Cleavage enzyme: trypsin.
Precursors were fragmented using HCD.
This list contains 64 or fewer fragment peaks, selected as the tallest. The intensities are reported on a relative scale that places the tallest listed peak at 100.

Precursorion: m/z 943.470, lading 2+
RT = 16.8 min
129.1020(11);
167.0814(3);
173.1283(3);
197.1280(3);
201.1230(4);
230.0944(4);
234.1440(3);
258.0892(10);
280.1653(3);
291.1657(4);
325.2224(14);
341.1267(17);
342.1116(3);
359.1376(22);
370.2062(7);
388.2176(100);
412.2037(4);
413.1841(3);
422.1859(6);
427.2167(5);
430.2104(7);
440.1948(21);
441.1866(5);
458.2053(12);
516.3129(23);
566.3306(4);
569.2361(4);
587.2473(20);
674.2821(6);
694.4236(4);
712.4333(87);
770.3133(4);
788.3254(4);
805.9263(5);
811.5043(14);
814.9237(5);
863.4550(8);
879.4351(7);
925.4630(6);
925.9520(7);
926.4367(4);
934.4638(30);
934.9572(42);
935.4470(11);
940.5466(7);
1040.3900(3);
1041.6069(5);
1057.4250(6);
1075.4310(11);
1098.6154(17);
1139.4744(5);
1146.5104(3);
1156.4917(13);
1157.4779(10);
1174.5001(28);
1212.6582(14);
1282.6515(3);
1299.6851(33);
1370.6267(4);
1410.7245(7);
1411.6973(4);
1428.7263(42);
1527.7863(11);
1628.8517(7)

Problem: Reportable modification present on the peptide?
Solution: Yes. What should be reported: carbamidomethylation on C1.

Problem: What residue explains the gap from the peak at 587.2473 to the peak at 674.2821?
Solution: Here the gap is 87.0348, a match for serine (S) with its residue mass of 87.0320.

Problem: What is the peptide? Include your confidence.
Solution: C(cam)PTVESNGTEVPVKPGSK - 0.99

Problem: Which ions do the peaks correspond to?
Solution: y4 388.2176, y7 712.4333, prec-NH3 2+ 934.9572, y14 1428.7263, y13 1299.6851, prec-H2O 2+ 934.4638, b11 1174.5001, y5 516.3129, b3 359.1376, b4-H2O 440.1948, b5 587.2473, b3-H2O 341.1267, y11 1098.6154, y8 811.5043, internal PVK 325.2224, y12 1212.6582, b11-H2O 1156.4917, b4 458.2053, y15 1527.7863, b10 1075.4310, y1-H2O 129.1020, b2 258.0892, b11-NH3 1157.4779, y17 2+ 863.4550, a4 430.2104, y16 1628.8517, y4-H2O 370.2062, y14-H2O 1410.7245, y9 940.5466, b10-H2O 1057.4250, b6 674.2821, internal PTVE 427.2167, y10 1041.6069, y16 2+ 814.9237, y16-H2O 2+ 805.9263, a2 230.0944, b5-H2O 569.2361, internal PVKPGS 566.3306, b7-H2O 770.3133, y7-H2O 694.4236, y3 291.1657, b13 1370.6267, b7 788.3254, internal TV 201.1230, y14-NH3 1411.6973, y13-NH3 1282.6515, y2 234.1440, a11 1146.5104, internal VP 197.1280, internal TV-CO 173.1283

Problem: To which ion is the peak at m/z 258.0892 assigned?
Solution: The peak at m/z 258.0892 comes from b2, that is, the first 2 residues (CP), charge 1+.

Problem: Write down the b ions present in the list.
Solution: b2, b3, b4, b5, b6, b7, b10, b11 and b13.

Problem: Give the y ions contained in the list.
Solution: y2, y3, y4, y5, y7, y8, y9, y10, y11, y12, y13, y14, y15, y16 and y17.

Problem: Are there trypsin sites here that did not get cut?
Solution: It has none.